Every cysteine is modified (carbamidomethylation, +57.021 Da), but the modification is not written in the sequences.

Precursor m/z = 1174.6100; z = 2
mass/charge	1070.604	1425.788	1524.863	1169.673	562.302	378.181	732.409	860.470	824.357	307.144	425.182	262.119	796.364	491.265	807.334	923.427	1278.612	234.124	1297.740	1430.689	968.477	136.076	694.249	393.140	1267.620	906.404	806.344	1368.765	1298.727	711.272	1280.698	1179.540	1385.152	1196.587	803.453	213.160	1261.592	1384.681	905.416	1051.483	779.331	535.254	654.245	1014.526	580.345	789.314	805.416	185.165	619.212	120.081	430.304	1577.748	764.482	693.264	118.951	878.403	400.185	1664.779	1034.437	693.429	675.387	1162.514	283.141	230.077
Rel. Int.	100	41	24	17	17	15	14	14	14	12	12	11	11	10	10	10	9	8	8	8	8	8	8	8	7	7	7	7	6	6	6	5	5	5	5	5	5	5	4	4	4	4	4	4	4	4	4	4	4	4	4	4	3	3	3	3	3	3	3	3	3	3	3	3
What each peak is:
1070.60 y11
1425.79 y15
1524.86 y16
1169.67 y12
562.30 y5
378.18 y3
732.41 y7
860.47 y9
824.36 b8
307.14 y2
425.18 b3
262.12 b2
796.36 a8
491.27 y4
807.33 b8-NH3
923.43 b9
1278.61 b13
234.12 a2
1297.74 y13
136.08 imm Y
694.25 b7-NH3
393.14 int(YGGN[+0.9840])
906.40 b9-NH3
806.34 b8-H2O
1368.77 y14
711.27 b7
1280.70 y13-NH3
1179.54 b12
803.45 y8
213.16 int(IV)
1261.59 b13-NH3
905.42 b9-H2O
1051.48 b11
185.17 int(IV-CO)
120.08 imm F
693.26 b7-H2O
675.39 y6
1162.51 b12-NH3
230.08 int(GGN[+0.9840])
Ranked matches: {"NFYGGN[+0.9840]GIVGAQVPLGAGIALACK": 0.95}
PTMs: deamidation on N6
Monoisotopic mass: 2347.1995 Da
Matched intensity: 81%
Bonds covered: 17 of 23
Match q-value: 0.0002
Precursor neutral mass: 2347.205 Da
Order not fixed by the main ion series: N1-F2, G4-G7, P14-L15, C23-K24

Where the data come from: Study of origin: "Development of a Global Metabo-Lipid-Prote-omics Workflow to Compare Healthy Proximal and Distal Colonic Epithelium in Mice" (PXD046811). The sample originates from Mus musculus. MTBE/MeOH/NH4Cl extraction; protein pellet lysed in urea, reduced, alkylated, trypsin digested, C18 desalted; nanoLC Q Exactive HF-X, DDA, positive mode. Proteins were digested with trypsin. Setup: Q Exactive HF-X, HCD.